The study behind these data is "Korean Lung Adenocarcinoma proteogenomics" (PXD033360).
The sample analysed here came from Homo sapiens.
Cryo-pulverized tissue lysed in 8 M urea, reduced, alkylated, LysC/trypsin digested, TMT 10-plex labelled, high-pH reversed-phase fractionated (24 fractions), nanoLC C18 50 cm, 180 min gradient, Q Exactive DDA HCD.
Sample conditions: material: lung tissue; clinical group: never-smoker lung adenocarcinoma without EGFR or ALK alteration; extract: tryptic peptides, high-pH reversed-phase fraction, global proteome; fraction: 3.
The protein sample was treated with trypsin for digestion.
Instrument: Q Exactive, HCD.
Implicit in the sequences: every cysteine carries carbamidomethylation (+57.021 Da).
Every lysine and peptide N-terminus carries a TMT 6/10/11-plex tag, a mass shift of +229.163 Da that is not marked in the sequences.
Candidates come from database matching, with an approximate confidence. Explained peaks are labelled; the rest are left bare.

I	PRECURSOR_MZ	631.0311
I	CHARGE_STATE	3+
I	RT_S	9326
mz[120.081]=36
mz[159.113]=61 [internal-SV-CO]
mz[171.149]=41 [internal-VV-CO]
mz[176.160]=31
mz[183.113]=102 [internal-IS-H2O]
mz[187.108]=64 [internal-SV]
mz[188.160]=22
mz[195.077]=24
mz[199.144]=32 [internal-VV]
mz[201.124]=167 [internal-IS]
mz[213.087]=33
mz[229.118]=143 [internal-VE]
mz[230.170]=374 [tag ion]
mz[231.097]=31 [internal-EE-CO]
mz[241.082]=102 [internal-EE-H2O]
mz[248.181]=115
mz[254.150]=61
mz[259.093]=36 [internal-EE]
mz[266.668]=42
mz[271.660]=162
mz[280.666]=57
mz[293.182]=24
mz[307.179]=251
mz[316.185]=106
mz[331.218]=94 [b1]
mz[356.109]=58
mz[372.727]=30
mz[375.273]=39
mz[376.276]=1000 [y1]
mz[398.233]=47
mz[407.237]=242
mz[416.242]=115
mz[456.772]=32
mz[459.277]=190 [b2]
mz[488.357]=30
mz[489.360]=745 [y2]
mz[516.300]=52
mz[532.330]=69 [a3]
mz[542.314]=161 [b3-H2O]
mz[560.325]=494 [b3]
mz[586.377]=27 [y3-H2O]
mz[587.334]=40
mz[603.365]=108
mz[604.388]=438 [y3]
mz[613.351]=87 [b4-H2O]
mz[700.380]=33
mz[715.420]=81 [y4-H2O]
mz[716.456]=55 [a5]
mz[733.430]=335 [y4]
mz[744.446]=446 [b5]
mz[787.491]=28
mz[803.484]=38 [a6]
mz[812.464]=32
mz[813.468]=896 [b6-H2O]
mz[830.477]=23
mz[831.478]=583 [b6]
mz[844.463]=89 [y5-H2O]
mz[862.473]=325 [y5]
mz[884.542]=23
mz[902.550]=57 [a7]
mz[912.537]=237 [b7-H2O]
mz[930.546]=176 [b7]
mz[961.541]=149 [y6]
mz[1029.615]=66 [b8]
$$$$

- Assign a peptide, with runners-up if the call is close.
  TQTAISVVEEDLK
Posterior probability: 0.99

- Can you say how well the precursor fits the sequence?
  m/z calculated: 631.0311. Resulting error: 0.0 ppm.

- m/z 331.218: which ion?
  Ion b1 is the peak at m/z 331.218: the first residue (T), charge 1+.

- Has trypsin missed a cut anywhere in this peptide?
  There are none.

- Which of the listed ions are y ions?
  y1, y2, y3, y4, y5 and y6.